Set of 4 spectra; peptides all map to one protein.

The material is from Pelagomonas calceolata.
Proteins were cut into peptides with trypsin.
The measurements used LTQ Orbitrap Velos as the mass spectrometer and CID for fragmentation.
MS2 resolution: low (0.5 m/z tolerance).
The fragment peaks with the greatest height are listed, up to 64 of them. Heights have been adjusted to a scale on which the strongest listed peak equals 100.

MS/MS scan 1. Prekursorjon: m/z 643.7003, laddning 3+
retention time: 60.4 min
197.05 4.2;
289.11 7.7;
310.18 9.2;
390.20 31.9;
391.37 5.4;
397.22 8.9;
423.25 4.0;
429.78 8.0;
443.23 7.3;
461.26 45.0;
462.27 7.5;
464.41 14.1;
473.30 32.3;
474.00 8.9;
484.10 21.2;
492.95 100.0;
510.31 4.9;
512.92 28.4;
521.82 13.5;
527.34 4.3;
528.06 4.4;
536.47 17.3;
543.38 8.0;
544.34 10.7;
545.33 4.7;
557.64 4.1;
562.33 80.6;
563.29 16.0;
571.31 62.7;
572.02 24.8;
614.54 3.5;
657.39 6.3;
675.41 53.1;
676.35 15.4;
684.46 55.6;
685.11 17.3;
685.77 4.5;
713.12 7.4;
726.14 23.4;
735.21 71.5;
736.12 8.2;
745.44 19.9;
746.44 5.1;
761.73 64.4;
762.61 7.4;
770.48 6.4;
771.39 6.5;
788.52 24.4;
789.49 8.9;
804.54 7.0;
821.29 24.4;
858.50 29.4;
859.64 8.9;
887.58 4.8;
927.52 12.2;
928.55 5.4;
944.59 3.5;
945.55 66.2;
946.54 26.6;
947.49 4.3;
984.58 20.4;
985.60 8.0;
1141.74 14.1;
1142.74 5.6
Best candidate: (+229.16)-ALESDLSPVLITATNR - high
Annotated peaks: y2 +NR at 289.11; y3 +T at 390.20; y4 +A at 461.26; y5 +T at 562.33; y6 +I at 675.41; y7 +L at 788.52; y8 +V at 887.58; y9 +P at 984.58; y9(2+) at 492.95; y10(2+) +S at 536.47; b3 +(+229.16)-ALE at 543.38; b5 +SD at 745.44; b6 +L at 858.50; b6(2+) at 429.78; b7 +S at 945.55; b7(2+) at 473.30; b8(2+) +P at 521.82; b9 +V at 1141.74; b9(2+) at 571.31; b11(2+) +LI at 684.46; b12(2+) +T at 735.21; b14(2+) +AT at 821.29; y4-18 at 443.23; y5-18 at 544.34; y6-18 at 657.39; y7-17 at 771.39; y10-18(2+) at 527.34; b7-18 at 927.52; b8-18(2+) at 512.92; b12-18(2+) at 726.14; b13-18(2+) at 761.73; y3 13C at 391.37; y4 13C at 462.27; y5 13C at 563.29; y6 13C at 676.35; b5 13C at 746.44; y7 13C at 789.49; b6 13C at 859.64; b7-18 13C at 928.55; b7 13C at 946.54; y9 13C at 985.60; b9 13C at 1142.74

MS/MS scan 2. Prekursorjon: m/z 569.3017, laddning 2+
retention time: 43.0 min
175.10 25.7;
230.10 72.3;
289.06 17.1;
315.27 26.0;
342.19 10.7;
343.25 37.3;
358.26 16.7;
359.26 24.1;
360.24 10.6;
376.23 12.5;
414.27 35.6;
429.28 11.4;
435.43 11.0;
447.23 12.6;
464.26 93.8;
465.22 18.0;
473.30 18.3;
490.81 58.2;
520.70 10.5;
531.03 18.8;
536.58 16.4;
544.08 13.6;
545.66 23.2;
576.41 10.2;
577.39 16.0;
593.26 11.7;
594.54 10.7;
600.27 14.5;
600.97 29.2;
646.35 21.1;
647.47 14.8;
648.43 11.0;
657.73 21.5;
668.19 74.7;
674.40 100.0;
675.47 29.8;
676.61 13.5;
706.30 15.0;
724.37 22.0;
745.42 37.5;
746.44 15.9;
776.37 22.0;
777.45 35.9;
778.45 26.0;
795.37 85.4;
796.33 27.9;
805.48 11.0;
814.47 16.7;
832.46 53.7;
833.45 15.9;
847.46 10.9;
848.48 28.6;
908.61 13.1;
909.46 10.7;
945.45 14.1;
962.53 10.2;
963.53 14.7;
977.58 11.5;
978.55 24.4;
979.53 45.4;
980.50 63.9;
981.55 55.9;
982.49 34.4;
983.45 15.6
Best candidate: (+229.16)-IAMEASMR - high
Annotated peaks: y1 +R at 175.10; y4 +ASM at 464.26; y5 +E at 593.26; y6 +M at 724.37; y7 +A at 795.37; b1 +(+229.16)-I at 343.25; b2 +A at 414.27; b4 +ME at 674.40; b5 +A at 745.42; b6 +S at 832.46; b7 +M at 963.53; y4-17 at 447.23; y6-18 at 706.30; b6-18 at 814.47; b7-18 at 945.45; a1 at 315.27; y4 13C at 465.22; b4 13C at 675.47; b5 13C at 746.44; y7 13C at 796.33; b6 13C at 833.45

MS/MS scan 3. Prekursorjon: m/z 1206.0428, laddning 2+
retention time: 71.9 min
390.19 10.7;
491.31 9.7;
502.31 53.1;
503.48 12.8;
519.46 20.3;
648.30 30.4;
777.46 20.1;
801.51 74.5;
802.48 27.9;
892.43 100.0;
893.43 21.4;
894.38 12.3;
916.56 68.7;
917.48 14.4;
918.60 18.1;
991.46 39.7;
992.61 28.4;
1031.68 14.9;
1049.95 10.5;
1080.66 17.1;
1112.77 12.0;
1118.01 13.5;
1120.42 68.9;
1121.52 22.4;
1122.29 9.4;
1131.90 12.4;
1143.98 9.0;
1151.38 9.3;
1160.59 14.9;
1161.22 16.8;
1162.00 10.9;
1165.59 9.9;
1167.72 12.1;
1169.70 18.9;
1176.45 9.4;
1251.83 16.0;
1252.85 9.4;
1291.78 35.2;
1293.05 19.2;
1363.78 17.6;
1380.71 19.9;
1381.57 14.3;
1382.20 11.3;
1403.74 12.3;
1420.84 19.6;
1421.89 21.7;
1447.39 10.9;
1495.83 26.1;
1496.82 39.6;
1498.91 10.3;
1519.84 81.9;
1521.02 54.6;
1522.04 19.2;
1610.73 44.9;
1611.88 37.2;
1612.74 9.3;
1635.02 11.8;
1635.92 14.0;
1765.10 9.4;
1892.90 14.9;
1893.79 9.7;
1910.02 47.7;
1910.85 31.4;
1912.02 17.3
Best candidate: (+229.16)-C(+57.02)EEEDVEMEDDALDLLTR - high
Annotated peaks: y4 at 502.31; y7 +ALD at 801.51; y8 +D at 916.56; y9 +D at 1031.68; y10 +E at 1160.59; y11 +M at 1291.78; y12 +E at 1420.84; y13 +V at 1519.84; y14 +D at 1635.02; y16 +EE at 1892.90; b1 +(+229.16)-C(+57.02) at 390.19; b2 +E at 519.46; b3 +E at 648.30; b4 +E at 777.46; b5 +D at 892.43; b6 +V at 991.46; b7 +E at 1120.42; b8 +M at 1251.83; b9 +E at 1380.71; b10 +D at 1495.83; b11 +D at 1610.73; b14 +ALD at 1910.02; y12-17 at 1403.74; a2 at 491.31; y4 13C at 503.48; y7 13C at 802.48; b5 13C at 893.43; y8 13C at 917.48; b6 13C at 992.61; b7 13C at 1121.52; b8 13C at 1252.85; b9 13C at 1381.57; y12 13C at 1421.89; y13 13C at 1521.02; b11 13C at 1611.88; y14 13C at 1635.92; y16 13C at 1893.79; b14 13C at 1910.85

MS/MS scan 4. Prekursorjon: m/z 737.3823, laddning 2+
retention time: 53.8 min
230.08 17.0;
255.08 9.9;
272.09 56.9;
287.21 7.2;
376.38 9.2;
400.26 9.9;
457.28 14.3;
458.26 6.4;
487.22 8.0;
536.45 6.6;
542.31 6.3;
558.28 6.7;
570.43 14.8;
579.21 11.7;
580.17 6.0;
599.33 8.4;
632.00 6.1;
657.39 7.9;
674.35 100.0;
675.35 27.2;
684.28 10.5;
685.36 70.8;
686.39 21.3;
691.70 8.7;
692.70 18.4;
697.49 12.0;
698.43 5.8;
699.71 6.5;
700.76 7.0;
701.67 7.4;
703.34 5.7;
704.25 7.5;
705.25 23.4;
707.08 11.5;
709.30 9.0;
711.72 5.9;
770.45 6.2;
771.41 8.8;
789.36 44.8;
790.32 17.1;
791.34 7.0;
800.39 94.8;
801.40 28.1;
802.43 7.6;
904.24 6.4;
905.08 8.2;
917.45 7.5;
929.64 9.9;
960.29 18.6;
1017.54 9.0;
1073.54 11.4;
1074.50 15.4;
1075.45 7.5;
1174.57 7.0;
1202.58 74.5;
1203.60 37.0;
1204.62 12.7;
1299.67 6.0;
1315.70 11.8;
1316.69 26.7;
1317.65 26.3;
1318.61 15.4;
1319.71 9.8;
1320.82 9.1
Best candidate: (+229.16)-GLGLDDC(+57.02)LEPR - high
Annotated peaks: y2 +PR at 272.09; y5 +C(+57.02)LE at 674.35; y6 +D at 789.36; y7 +D at 904.24; y8 +L at 1017.54; y9 +G at 1074.50; b1 +(+229.16)-G at 287.21; b2 +L at 400.26; b3 +G at 457.28; b4 +L at 570.43; b5 +D at 685.36; b6 +D at 800.39; b8 +C(+57.02)L at 1073.54; b9 +E at 1202.58; b10 +P at 1299.67; y2-17 at 255.08; y6-18 at 771.41; a4 at 542.31; a9 at 1174.57; y5 13C at 675.35; b5 13C at 686.39; y6 13C at 790.32; b6 13C at 801.40; y9 13C at 1075.45; b9 13C at 1203.60

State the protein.
RuvB-like helicase (PCAL00307_LOCUS14350, A0A7S4E9J7).

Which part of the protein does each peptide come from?
GLGLDDCLEPR (31-41), ALESDLSPVLITATNR (318-333), CEEEDVEMEDDALDLLTR (378-395), IAMEASMR (396-403).

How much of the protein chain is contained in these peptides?
Coverage by residue: 53 of 470 (11%).